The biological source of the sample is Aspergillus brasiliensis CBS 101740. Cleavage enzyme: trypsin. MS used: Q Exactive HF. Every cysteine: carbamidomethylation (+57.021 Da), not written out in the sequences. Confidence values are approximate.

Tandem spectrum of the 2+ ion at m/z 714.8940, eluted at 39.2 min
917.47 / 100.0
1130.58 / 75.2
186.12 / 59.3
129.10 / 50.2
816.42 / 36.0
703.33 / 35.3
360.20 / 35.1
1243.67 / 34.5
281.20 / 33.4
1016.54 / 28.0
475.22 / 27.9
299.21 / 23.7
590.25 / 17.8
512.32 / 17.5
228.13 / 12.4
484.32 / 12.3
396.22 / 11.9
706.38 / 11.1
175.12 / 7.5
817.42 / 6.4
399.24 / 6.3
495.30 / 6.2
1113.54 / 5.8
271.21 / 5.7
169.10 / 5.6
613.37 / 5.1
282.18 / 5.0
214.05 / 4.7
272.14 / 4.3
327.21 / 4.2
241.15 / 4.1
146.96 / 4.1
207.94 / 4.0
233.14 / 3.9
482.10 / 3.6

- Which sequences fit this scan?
  GKINVTILDDAGGR
ID confidence: 99%

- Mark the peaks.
  b2-NH3+ 169.10, y1+ 175.12, b2+ 186.12, int(IN) 228.13, a3+ 271.21, y3-NH3+ 272.14, b3-H2O+ 281.20, b3-NH3+ 282.18, b3+ 299.21, y4+ 360.20, b4-NH3+ 396.22, y5+ 475.22, a5+ 484.32, b5-NH3+ 495.30, b5+ 512.32, y6+ 590.25, b6+ 613.37, y7+ 703.33, parent-NH3++ 706.38, y8+ 816.42, y9+ 917.47, y10+ 1016.54, y11-NH3+ 1113.54, y11+ 1130.58, y12+ 1243.67

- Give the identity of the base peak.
  The peak at m/z 917.47 is assigned to y9+, which represents the last 9 residues (TILDDAGGR), charge 1+.

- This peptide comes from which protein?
  Uncharacterized protein (ASPBRDRAFT_179032, A0A1L9UH85), residues 110 to 123.

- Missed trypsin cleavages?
  1, namely after K2.

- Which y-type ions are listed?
  y1, y4, y5, y6, y7, y8, y9, y10, y11 and y12.